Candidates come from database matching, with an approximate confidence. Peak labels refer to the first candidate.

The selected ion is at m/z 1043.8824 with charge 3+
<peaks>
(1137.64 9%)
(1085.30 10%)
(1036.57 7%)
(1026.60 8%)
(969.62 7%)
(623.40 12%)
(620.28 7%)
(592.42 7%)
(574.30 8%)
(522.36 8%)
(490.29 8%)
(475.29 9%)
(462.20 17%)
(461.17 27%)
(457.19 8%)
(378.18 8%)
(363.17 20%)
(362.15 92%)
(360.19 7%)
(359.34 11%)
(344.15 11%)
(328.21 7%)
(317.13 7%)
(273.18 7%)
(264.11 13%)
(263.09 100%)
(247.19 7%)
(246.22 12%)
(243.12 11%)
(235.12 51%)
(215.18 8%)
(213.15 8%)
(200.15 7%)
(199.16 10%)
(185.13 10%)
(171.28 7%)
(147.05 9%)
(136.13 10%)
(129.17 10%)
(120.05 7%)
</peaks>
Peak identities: 147.05 (y1 +K), 246.22 (y2 +V), 359.34 (y3 +L), 522.36 (y4 +Y), 623.40 (y5 +T), 490.29 (y8²⁺ +DKI), 1036.57 (y9 +G), 1137.64 (y10 +T), 263.09 (b2 +DF), 362.15 (b3 +V), 461.17 (b4 +V), 574.30 (b5 +L), 129.17 (y1-H2O), 344.15 (b3-H2O), 235.12 (a2), 120.05 (F immonium), 136.13 (Y immonium), 363.17 (b3+i)
Proposed peptide: DFVVLTGNAYLEQLDSNITGDKITYLVK
Probability: 90%
Not ruled out: n/a
Chemical formula: C142H225N33O46
Theoretical neutral mass: 3128.6281 Da
Error: -0.9 ppm
Matched intensity: 68%
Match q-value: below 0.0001
Neutral mass: 3128.625 Da
Stretches of unproven order: D1-F2, T6-I18, D21-I23

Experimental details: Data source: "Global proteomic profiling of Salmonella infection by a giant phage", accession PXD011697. Derived from Salmonella phage SPN3US. Sample details: material: cells; medium: M9CA medium with glucose. Digestion enzyme: trypsin. Acquisition instrument: Orbitrap Fusion Lumos. Expect fragment mass errors of up to 0.5 m/z.